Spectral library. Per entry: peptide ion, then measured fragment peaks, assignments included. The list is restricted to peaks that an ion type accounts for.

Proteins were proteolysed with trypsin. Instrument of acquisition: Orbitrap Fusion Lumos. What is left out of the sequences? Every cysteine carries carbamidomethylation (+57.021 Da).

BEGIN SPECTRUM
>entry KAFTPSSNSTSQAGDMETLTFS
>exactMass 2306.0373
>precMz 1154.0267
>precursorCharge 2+
1479.670 ... 1.00 b15; 448.255 ... 0.82 b4; 221.128 ... 0.69 FT-CO internal; 430.245 ... 0.62 b4-H2O; 1307.630 ... 0.56 b13; 1236.581 ... 0.56 b12; 1021.497 ... 0.48 b10; 120.081 ... 0.46 immonium F
249.123 ... 0.38 FT internal; 1108.526 ... 0.36 b11; 253.119 ... 0.33 y2; 261.089 ... 0.29 ME internal; 187.144 ... 0.29 TL-CO internal; 298.176 ... 0.27 TLT-H2O internal; 215.138 ... 0.27 TL internal; 344.126 ... 0.27 MET-H2O internal
1218.562 ... 0.21 b12-H2O; 833.422 ... 0.20 b8; 347.209 ... 0.20 b3; 362.138 ... 0.19 MET internal; 920.447 ... 0.18 b9; 104.052 ... 0.17 immonium M; 336.155 ... 0.17 y3-H2O; 654.315 ... 0.16 b13++
244.093 ... 0.16 AGD internal; 386.167 ... 0.15 PSSN internal; 632.339 ... 0.14 b6; 316.189 ... 0.14 TLT internal; 719.374 ... 0.14 b7; 1003.477 ... 0.14 b10-H2O; 473.199 ... 0.14 PSSNS internal; 618.794 ... 0.11 b12++
433.141 ... 0.11 GDME internal; 420.259 ... 0.10 a4; 870.380 ... 0.10 b17++; 216.098 ... 0.10 SQ internal; 320.160 ... 0.10 AFT internal; 902.430 ... 0.09 b9-H2O; 197.128 ... 0.09 TL-H2O internal; 329.198 ... 0.09 b3-H2O
1364.642 ... 0.09 b14; 185.092 ... 0.09 PS internal
END SPECTRUM
Estimated confidence: firm, 99%

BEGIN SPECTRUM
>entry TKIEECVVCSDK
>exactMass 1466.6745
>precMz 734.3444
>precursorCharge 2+
129.102 ... 1.00 y1-H2O; 1238.538 ... 0.78 y10; 509.201 ... 0.54 y4; 1125.458 ... 0.52 y9; 230.149 ... 0.49 b2; 608.268 ... 0.43 y5; 996.406 ... 0.33 y8; 343.234 ... 0.31 b3
212.138 ... 0.13 b2-H2O; 147.112 ... 0.12 y1; 325.224 ... 0.11 b3-H2O; 363.097 ... 0.11 CSD internal; 349.170 ... 0.10 y3; 707.341 ... 0.10 y6; 262.139 ... 0.09 y2; 867.365 ... 0.09 y7
END SPECTRUM
Estimated confidence: firm, 99%